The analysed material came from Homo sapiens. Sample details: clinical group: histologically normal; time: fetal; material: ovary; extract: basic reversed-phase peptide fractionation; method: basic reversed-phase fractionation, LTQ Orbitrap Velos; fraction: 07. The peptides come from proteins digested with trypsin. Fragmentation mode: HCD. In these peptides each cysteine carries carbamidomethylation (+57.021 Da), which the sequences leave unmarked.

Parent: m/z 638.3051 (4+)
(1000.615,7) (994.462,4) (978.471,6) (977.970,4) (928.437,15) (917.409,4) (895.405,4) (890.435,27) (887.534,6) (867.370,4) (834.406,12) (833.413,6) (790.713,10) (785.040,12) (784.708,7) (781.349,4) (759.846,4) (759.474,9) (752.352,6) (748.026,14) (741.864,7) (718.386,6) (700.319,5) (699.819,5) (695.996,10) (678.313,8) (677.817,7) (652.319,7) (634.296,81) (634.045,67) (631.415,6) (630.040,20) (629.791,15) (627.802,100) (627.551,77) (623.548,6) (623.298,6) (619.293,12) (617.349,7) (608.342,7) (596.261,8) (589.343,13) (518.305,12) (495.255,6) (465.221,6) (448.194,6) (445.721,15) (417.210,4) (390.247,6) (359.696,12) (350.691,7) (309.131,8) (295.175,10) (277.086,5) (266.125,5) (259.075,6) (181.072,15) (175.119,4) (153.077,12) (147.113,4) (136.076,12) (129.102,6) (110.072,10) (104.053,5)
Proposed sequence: [Carbamyl]-HQGVMVGMGQKDSYVGDEAQSKR (99%)
Modifications: carbamylation on the N-terminus; Chemical formula: C104H168N34O37S2; Calculated mass: 2549.1751 Da; Error: +6.3 ppm; Explained intensity: 60%; Cleavages seen: 18 of 22; Residues the ladder does not order: G3-V4, G9-Q10, D12-S13, S21-K22
Peak assignments: 175.119 [y1], 390.247 [y3], 518.305 [y4], 589.343 [y5], 295.175 [y5 2+], 718.386 [y6], 359.696 [y6 2+], 833.413 [y7], 417.210 [y7 2+], 890.435 [y8], 445.721 [y8 2+], 495.255 [y9 2+], 677.817 [y12 2+], 741.864 [y13 2+], 834.406 [y15 2+], 928.437 [y17 2+], 619.293 [y17 3+], 977.970 [y18 2+], 652.319 [y18 3+], 695.996 [y19 3+], 748.026 [y21 3+], 790.713 [y22 3+], 181.072 [b1], 309.131 [b2], 465.221 [b4], 596.261 [b5], 752.352 [b7], 699.819 [b13 2+], 781.349 [b14 2+], 350.691 [y6-H2O 2+], 448.194 [b4-NH3], 153.077 [a1], 634.045 [p-NH3 4+], 104.053 [imm(M)], 110.072 [imm(H)], 136.076 [imm(Y)], 634.296 [p-NH3 4+ 13C], 678.313 [y12 2+ 13C], 700.319 [b13 2+ 13C], 978.471 [y18 2+ 13C]